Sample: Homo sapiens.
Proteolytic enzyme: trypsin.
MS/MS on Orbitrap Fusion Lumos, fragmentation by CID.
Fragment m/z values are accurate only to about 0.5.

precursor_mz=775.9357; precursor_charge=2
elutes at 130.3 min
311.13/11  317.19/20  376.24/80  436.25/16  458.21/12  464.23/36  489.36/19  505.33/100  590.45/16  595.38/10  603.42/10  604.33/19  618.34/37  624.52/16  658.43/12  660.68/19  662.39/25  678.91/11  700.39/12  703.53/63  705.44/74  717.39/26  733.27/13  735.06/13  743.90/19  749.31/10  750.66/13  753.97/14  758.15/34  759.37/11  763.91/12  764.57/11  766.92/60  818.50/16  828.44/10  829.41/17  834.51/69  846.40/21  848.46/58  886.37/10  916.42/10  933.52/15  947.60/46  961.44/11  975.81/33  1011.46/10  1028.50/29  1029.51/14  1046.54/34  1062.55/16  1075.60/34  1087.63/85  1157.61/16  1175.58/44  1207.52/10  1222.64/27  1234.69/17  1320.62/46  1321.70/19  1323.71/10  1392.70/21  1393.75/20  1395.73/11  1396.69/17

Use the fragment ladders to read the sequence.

Precursor neutral mass is 1549.857 Da (m/z 775.9357, charge state 2+).

With water plus a proton (19.018) as the starting point, the y ladder from the C-terminus reads:
y1 376.24: +357.22 = K(+229.16)
y2 505.33: +129.09 = E
y3 618.34: +113.01 = L/I
y4 705.44: +87.10 = S
y5 834.51: +129.07 = E
y6 947.60: +113.09 = L/I
y7 1075.60: +128.00 = Q
y8 1222.64: +147.04 = F
y9 1323.71: +101.07 = T
Last y ion to whole peptide (MH+): 227.15 = tentatively A + R, or L/I + N, or Q + V, order unknown

The b-ion series, read from the N-terminus, with a start of 1.007 (one proton):
b? 604.33: +603.32 = unidentified residues
b? 717.39: +113.06 = L/I
b? 846.40: +129.01 = E
b? 933.52: +87.12 = S
b? 1046.54: +113.02 = L/I
b? 1175.58: +129.04 = E
Mass difference, last b ion to MH+ minus H2O: 357.27 = K(+229.16)

Combined: {227.15}TFQLESLEK(tmt). These steps give only the mass of each gap. Each L may be isoleucine.

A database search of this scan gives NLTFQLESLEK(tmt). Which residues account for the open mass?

227.15 = NL (calculated 227.127)
Peptide mass: 1549.855 Da (calculated).

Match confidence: very strong, 99%
Annotation: y(1) = 376.24, y(2) = 505.33, y(3) = 618.34, y(4) = 705.44, y(5) = 834.51, y(6) = 947.60, y(7) = 1075.60, y(8) = 1222.64, y(9) = 1323.71, y(9)^2+ = 662.39, b(5) = 604.33, b(6) = 717.39, b(7) = 846.40, b(8) = 933.52, b(9) = 1046.54, b(10) = 1175.58, b(3)-H2O = 311.13, b(4)-H2O = 458.21, b(6)-NH3 = 700.39, b(7)-H2O = 828.44, b(7)-NH3 = 829.41, b(8)-NH3 = 916.42, b(9)-H2O = 1028.50, b(10)-H2O = 1157.61, prec-H2O^2+ = 766.92